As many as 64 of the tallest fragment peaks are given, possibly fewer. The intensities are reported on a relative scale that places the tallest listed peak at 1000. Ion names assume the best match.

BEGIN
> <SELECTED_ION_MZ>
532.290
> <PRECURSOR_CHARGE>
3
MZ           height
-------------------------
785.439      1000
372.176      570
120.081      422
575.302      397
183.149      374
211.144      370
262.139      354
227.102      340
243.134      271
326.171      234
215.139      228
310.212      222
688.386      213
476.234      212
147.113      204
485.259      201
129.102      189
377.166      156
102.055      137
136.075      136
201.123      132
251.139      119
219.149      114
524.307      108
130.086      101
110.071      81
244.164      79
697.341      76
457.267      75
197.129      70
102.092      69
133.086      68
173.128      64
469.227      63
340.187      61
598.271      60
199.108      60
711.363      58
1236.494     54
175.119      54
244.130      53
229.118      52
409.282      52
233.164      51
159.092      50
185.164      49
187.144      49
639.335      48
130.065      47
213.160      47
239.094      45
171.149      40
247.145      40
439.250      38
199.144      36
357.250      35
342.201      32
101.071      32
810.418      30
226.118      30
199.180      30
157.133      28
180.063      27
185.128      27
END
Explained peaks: 147.113: y1, 262.139: y2, 377.166: y3, 476.234: y4, 575.302: y5, 688.386: y6, 785.439: y7, 243.134: b2, 372.176: b3, 485.259: b4, 810.418: b7, 129.102: y1-H2O, 130.086: y1-NH3, 244.130: y2-H2O, 215.139: a2, 457.267: a4, 171.149: int(VV-CO), 183.149: int(IP-CO), 185.164: int(LV-CO), 197.129: int(VP), 199.108: int(PE-CO), 199.144: int(VV), 201.123: int(EV-CO), 211.144: int(IP), 213.160: int(LV), 227.102: int(PE), 229.118: int(EV), 310.212: int(VPL), 326.171: int(PEV), 340.187: int(EIP), 409.282: int(VPLV), 469.227: int(EEIP), 524.307: int(PLVVD), 639.335: int(PLVVDD), 102.055: imm(E)
Peptide: IEEIPEVPLVVDDK
Estimated confidence: 99%
Chemical formula: C72H119N15O25; Theoretical neutral mass: 1593.8502 Da; Intensity explained: 77%; Bonds covered: 10 of 13; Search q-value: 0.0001; Source protein: Ribosomal protein L4 (rpl4, Q7ZW95); Position in protein: 144-157; Organism: Danio rerio; Neutral mass: 1593.848 Da

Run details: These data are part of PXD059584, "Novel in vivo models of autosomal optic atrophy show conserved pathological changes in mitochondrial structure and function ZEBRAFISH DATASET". This sample is of Danio rerio origin. Conditions of this sample: material: larval heads. Digestion: trypsin. Instrument | Q Exactive. Fragment m/z values are singly charged equivalents where a charge could be assigned, and as recorded otherwise.